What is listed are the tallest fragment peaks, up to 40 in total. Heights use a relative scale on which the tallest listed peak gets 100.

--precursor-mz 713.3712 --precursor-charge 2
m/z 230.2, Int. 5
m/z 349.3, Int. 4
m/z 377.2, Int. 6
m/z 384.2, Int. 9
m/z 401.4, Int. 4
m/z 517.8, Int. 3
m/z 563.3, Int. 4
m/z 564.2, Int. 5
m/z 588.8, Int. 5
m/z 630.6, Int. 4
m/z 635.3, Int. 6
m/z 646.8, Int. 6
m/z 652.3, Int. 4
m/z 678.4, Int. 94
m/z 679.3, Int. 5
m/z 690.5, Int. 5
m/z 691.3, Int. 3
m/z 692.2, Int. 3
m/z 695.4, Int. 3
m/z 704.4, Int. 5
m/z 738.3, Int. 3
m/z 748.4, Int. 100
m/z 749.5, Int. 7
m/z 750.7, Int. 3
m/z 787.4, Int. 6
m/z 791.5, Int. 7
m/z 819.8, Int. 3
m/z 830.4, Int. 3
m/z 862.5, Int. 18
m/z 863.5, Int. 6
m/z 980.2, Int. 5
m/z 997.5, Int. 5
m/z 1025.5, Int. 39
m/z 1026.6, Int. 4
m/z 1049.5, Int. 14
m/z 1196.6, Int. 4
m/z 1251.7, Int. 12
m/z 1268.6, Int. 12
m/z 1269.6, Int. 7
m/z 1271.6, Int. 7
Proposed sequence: [TMT6plex]-FWDLAYPER
Confidence: 0.99
Formula: C66[13C]4H97N14[15N]O17
Intensity explained: 77%
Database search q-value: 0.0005
Protein: Phosphoinositide 3-kinase regulatory subunit 4 (PIK3R4, Q99570)
Location: 1267-1275
Order taken from the database: P7-E8
Matched peaks: 349.3 -> a1, 377.2 -> b1, 384.2 -> y3-NH3, 563.3 -> b2, 564.2 -> y4, 635.3 -> y5, 678.4 -> b3, 679.3 -> b3 iso1, 704.4 -> prec-H2O++, 748.4 -> y6, 749.5 -> y6 iso1, 791.5 -> b4, 862.5 -> b5, 997.5 -> a6, 1025.5 -> b6, 1026.6 -> b6 iso1, 1049.5 -> y8, 1251.7 -> b8

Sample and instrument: The analysed material came from Homo sapiens. Sample details: fraction: 18. The protease here was trypsin. The peptide ions were fragmented by CID; the mass spectrometer was Orbitrap Fusion Lumos. Low-resolution MS/MS; allow 0.5 m/z on fragment masses.